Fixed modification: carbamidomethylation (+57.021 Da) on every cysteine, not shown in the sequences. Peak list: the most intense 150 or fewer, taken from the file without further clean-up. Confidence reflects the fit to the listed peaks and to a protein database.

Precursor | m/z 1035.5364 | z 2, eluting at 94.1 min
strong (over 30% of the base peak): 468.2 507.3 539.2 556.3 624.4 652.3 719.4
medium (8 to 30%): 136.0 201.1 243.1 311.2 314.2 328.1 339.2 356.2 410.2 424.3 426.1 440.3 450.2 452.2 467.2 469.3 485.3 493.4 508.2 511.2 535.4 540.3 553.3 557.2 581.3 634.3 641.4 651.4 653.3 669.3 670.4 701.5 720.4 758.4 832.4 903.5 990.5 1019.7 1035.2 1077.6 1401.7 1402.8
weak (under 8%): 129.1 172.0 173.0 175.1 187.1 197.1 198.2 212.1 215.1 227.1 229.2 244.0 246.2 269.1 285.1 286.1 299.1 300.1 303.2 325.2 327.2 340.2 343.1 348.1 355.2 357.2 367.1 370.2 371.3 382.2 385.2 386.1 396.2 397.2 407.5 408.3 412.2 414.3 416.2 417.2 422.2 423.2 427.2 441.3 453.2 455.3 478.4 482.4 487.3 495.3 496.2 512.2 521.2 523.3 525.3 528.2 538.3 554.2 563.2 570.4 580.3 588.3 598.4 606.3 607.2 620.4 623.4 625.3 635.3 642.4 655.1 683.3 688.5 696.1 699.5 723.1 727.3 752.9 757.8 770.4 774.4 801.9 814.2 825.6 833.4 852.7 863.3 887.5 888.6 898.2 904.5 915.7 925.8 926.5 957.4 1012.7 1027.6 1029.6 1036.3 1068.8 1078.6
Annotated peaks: y1 175.1, b2 201.1, y2-18 285.1, y2 303.2, b3 314.2, b4 371.3, y3 450.2, b5-18 467.2, b5-17 468.2, b5-17 isotope 469.3, b5 485.3, y4 507.3, y4 isotope 508.2, a6 528.2, b6-18 538.3, b6-17 or y10(2+) 539.2, b6 556.3, b6 isotope 557.2, a7 641.4, b7-18 651.4, b7-17 652.3, b7-17 isotope 653.3, b7 669.3, b7 isotope 670.4, y13(2+) 701.5, y6 719.4, y6 isotope 720.4, y7 832.4, y7 isotope 833.4, y8 903.5, y8 isotope 904.5, y9 990.5, y10 1077.6, y10 isotope 1078.6, y13 1401.7, y13 isotope 1402.8
Candidate sequences:
  AELGNALPNLSSALPDGFQR (99%)
Mods: none
Elemental formula: C90H144N26O30
Share of listed intensity explained: 46%
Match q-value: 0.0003
Measured neutral mass: 2069.058 Da
Order taken from the database: A1-E2, P8-L10, P15-D16

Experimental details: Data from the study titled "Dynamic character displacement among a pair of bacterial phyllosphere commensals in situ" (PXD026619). Species in the dataset: Rhizobium sp. Leaf68 and Sphingomonas sp. Leaf257. Digest: trypsin. Fragmentation by HCD; spectra measured on Orbitrap Fusion. MS2 resolution: low (0.5 m/z tolerance).